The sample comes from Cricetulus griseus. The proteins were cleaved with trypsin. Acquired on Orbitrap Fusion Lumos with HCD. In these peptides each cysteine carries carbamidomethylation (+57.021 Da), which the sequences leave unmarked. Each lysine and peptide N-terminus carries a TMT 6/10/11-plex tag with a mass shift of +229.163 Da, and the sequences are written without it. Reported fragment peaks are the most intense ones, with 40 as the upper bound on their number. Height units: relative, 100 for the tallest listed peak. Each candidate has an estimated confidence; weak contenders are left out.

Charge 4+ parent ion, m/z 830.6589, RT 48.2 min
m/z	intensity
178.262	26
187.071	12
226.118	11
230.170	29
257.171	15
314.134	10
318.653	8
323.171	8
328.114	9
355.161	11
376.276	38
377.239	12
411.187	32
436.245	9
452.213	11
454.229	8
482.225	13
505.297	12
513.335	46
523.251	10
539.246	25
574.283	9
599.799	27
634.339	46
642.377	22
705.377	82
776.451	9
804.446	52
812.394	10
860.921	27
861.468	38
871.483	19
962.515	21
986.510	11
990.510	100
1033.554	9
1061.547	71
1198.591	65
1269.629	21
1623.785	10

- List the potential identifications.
  FQEAVGEAPPTDAGPPQEAPDDTQEHK
How sure: almost certain

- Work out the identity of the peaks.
  187.071 = internal GE; 226.118 = internal PQ; 230.170 = cleaved tag; 257.171 = y2++; 314.134 = internal PTD; 323.171 = internal PPQ; 328.114 = internal PDD; 355.161 = internal PQE; 376.276 = y1; 377.239 = b1; 411.187 = internal PPTD; 436.245 = y5++; 452.213 = internal PPQE; 482.225 = internal PPTDA; 505.297 = b2; 513.335 = y2; 523.251 = internal PPQEA; 539.246 = internal PPTDAG; 574.283 = y13+++; 599.799 = y8++; 634.339 = b3; 642.377 = y3; 705.377 = b4; 776.451 = a5; 804.446 = b5; 812.394 = y12++; 860.921 = y13++; 861.468 = b6; 871.483 = y5; 962.515 = a7; 986.510 = y6; 990.510 = b7; 1033.554 = a8; 1061.547 = b8; 1198.591 = y8; 1269.629 = y9; 1623.785 = y12

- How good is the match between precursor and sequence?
  Against the calculated m/z of 830.6584, the error is +0.6 ppm.

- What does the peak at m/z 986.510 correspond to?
  Identity of m/z 986.510: y6 - the last 6 residues (DTQEHK), charge 1+.